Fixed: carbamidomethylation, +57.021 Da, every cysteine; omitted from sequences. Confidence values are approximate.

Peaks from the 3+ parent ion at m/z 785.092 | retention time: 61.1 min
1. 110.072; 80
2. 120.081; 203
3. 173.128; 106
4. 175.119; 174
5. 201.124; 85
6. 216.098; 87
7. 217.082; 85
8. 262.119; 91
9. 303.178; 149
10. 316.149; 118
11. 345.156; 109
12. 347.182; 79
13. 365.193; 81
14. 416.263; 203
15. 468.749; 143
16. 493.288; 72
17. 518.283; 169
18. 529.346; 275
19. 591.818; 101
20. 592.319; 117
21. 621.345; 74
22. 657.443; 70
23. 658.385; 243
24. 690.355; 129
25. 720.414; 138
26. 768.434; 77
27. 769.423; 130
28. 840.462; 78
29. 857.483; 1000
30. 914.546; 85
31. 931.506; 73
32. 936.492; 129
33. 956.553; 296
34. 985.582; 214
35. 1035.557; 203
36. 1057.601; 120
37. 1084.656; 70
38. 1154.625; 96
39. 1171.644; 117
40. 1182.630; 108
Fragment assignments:
ion	m/z
y7	857.48
y8	956.55
y4	529.35
y5	658.39
F immonium	120.08
y3	416.26
b9	1035.56
y1	175.12
b9(2+)	518.28
y2	303.18
b8(2+)	468.75
b6	720.41
y6-NH3	769.42
b12-H2O(2+)	690.36
b8	936.49
y9	1057.60
internal VSE	316.15
b10(2+) M+1	592.32
y10	1171.64
b10	1182.63
internal TV-CO	173.13
b10(2+)	591.82
y10-NH3	1154.63
internal FN	262.12
internal NT	216.10
internal TV	201.12
internal SE	217.08
internal LNH	365.19
H immonium	110.07
y7-NH3	840.46
y6-H2O	768.43
b5	621.35
b4	493.29
ID: KLNHQVSEVFNTVAQELLQR
Probability correct: 0.99
Theoretical neutral mass: 2352.2550 Da; Neutral mass: 2352.254 Da

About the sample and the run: Organism(s): Homo sapiens. These are HCD spectra.